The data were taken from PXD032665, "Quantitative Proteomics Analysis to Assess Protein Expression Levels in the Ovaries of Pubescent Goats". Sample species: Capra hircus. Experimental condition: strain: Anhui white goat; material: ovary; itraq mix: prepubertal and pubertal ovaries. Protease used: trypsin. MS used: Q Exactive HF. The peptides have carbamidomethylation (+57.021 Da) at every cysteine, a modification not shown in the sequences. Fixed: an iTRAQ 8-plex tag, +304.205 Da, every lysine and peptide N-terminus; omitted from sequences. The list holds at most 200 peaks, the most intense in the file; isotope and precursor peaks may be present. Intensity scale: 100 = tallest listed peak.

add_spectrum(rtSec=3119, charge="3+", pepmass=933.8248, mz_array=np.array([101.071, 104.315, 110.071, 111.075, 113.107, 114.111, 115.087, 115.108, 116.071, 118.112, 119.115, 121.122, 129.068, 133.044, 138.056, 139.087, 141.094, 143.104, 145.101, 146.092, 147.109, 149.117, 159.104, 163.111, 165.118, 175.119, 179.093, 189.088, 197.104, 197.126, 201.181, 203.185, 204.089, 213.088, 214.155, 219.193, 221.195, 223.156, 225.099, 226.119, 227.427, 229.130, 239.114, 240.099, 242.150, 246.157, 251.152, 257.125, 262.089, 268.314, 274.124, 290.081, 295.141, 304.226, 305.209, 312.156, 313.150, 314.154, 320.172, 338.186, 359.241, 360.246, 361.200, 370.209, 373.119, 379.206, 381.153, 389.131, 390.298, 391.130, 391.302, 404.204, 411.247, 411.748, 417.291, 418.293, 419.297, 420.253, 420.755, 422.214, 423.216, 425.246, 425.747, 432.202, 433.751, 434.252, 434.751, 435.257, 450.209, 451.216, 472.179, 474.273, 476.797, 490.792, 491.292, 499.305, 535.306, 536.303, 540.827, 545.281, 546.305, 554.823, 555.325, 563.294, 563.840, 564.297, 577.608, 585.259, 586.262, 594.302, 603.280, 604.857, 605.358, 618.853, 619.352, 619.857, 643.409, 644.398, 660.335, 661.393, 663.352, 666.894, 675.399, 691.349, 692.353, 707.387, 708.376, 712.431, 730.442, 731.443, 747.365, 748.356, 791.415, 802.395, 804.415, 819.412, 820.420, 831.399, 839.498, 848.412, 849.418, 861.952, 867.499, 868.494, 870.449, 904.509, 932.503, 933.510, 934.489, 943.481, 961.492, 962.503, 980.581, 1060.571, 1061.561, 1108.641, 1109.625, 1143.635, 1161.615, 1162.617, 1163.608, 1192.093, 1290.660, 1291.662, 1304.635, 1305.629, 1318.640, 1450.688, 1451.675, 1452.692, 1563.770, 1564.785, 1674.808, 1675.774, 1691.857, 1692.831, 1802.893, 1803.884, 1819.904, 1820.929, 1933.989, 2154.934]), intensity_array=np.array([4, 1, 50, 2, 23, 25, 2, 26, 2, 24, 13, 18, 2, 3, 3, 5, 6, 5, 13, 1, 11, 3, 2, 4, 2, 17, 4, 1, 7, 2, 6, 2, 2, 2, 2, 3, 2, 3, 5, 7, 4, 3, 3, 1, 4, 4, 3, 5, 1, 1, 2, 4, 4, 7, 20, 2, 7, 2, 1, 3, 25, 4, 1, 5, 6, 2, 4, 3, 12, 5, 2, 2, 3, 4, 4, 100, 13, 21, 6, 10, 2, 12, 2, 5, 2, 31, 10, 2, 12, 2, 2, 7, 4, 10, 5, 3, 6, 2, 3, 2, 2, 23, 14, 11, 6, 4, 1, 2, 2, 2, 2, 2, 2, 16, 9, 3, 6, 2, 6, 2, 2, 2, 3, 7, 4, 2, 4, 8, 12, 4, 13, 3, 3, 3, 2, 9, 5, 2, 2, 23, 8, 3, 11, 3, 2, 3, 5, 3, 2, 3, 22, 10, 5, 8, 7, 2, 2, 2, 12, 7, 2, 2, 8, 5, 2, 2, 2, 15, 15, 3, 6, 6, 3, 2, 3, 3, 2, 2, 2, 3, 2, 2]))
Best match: IPQSHIQQICETVLTSGEDLAR
Posterior probability: 0.99
PTMs: only the fixed ones
Error: -0.5 ppm
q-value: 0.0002
Stretches of unproven order: P2-Q3, G17-E18
Labelled peaks: y1 175.119; y2 246.157; y3 359.241; y4 474.273; y6 660.335; y7 747.365; y8 848.412; y9 961.492; y10 1060.571; y11 1161.615; y12 1290.660; y13 1450.688; y14 1563.770; y16 1819.904; b1 418.293; b3 643.409; b4 730.442; b5 867.499; b5²⁺ 434.252; b6 980.581; b6²⁺ 490.792; b7 1108.641; b7²⁺ 554.823; b8²⁺ 618.853; b9²⁺ 675.399; b12²⁺ 870.449; y2-NH3 229.130; y8-NH3 831.399; y9-H2O 943.481; y15-NH3 1674.808; b4-H2O 712.431; b5-H2O²⁺ 425.246; b7-NH3²⁺ 546.305; b9-NH3²⁺ 666.894; b12-NH3²⁺ 861.952; b16-H2O²⁺ 1061.561; a1 390.298; int TS 189.088; int SH-CO 197.104; int IQ-CO 214.155; int HI-CO 223.156; int SH 225.099; int PQ 226.119; int IQ 242.150; int HI 251.152; int QQ 257.125; int IC 274.124; int CE 290.081; int PQS-H2O 295.141; int PQS 313.150; int IQQ 370.209; int CET-H2O 373.119; int HIQ 379.206; int SGED 389.131; int CET 391.130; int PQSH 450.209; int PQSHI 563.294; int PQSHIQ 691.349; imm Q 101.071; imm H 110.071; imm C(cam) 133.044; tag reporter 113.107; tag reporter 114.111; tag reporter 115.108; tag reporter 118.112; tag reporter 119.115; tag reporter 121.122; imm H+i 111.075; int PQS+i 314.154; y3+i 360.246; a1+i 391.302; b1+i 419.297; b5-H2O²⁺+i 425.747; b5²⁺+i 434.751; b5²⁺+2i 435.257; int PQSH+i 451.216; b6²⁺+i 491.292; b7²⁺+i 555.325; int PQSHI+i 564.297; b8²⁺+i 619.352; b8²⁺+2i 619.857; int PQSHIQ+i 692.353; b4+i 731.443; y8+i 849.418; y9+i 962.503; y11+i 1162.617; y12+i 1291.662; y14+i 1564.785